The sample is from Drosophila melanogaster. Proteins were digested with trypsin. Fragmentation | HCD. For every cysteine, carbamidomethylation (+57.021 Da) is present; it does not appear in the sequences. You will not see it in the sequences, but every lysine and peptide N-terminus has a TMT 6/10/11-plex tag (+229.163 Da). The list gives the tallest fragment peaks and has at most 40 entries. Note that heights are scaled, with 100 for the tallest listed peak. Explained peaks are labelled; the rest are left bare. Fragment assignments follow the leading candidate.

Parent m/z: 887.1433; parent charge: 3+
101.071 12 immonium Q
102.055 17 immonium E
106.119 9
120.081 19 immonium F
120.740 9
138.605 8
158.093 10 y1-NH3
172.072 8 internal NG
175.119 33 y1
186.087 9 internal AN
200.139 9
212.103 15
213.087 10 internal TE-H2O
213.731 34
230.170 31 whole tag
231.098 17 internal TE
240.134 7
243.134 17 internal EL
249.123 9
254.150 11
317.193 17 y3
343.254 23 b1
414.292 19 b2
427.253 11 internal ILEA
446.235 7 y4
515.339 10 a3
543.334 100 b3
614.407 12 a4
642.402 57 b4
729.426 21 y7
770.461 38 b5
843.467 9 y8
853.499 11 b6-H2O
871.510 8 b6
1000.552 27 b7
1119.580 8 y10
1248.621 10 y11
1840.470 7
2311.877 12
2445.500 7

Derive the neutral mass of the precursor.
With 1.00728 as the proton mass, (m/z − 1.00728) × 3 = 2658.408 Da.

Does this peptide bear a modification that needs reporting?
Nope.

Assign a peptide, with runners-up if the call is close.
LAEVQTELANIEFENGILEAAR (firm)